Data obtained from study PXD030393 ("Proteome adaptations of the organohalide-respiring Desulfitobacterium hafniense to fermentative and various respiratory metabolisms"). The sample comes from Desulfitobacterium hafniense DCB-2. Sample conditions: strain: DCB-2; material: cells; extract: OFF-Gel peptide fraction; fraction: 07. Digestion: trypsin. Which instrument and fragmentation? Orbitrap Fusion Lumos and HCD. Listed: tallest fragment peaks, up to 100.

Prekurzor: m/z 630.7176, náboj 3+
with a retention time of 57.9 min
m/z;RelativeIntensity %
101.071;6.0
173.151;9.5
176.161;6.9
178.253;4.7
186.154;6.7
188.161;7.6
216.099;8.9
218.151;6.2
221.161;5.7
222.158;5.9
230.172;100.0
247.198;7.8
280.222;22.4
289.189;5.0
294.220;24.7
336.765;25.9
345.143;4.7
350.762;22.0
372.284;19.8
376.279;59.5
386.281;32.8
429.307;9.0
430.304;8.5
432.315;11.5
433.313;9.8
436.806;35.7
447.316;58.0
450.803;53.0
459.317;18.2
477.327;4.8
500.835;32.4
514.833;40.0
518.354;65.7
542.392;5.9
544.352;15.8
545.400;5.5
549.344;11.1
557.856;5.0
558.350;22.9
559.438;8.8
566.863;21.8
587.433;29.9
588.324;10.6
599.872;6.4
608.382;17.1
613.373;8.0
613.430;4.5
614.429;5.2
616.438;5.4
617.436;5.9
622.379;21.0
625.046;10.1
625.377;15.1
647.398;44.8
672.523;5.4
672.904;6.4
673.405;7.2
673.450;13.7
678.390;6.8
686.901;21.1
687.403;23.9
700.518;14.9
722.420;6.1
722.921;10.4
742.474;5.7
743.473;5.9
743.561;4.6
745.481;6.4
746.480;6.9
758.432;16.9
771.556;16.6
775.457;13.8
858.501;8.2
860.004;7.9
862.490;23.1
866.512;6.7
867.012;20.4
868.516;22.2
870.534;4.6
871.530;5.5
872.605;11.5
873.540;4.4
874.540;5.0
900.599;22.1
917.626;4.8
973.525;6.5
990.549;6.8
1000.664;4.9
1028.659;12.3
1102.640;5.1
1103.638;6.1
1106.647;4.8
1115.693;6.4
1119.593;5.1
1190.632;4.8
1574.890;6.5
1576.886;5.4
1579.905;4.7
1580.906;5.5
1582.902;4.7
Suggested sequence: (+229.16)-K(+229.16)LAEQSQEAAK(+229.16)
How sure: 99%
Not ruled out: none found
Mods: a TMT 6/10/11-plex tag on the N-terminus, a TMT 6/10/11-plex tag on K1 and a TMT 6/10/11-plex tag on K11; Calculated mass: 1889.1191 Da; Mass error: +6.3 ppm; Cleavages seen: 10 of 10; Measured neutral mass: 1889.131 Da; Residues whose order the peaks leave open: none
Fragment ions: 376.279 = y1, 447.316 = y2, 518.354 = y3, 647.398 = y4, 775.457 = y5, 862.490 = y6, 990.549 = y7, 1119.593 = y8, 1190.632 = y9, 587.433 = b1, 294.220 = b1^2+, 700.518 = b2, 350.762 = b2^2+, 771.556 = b3, 386.281 = b3^2+, 900.599 = b4, 450.803 = b4^2+, 1028.659 = b5, 514.833 = b5^2+, 1115.693 = b6, 558.350 = b6^2+, 622.379 = b7^2+, 686.901 = b8^2+, 722.420 = b9^2+, 429.307 = y2-H2O, 758.432 = y5-NH3, 973.525 = y7-NH3, 549.344 = b6-H2O^2+, 613.373 = b7-H2O^2+, 678.390 = b8-NH3^2+, 559.438 = a1, 672.523 = a2, 743.561 = a3, 872.605 = a4, 1000.664 = a5, 625.046 = precursor-NH3^3+, 216.099 = internal-QS, 345.143 = internal-EQS, 101.071 = immonium Q, 230.172 = whole tag, 625.377 = precursor-NH3^3+ iso1, 687.403 = b8^2+ iso1, 722.921 = b9^2+ iso1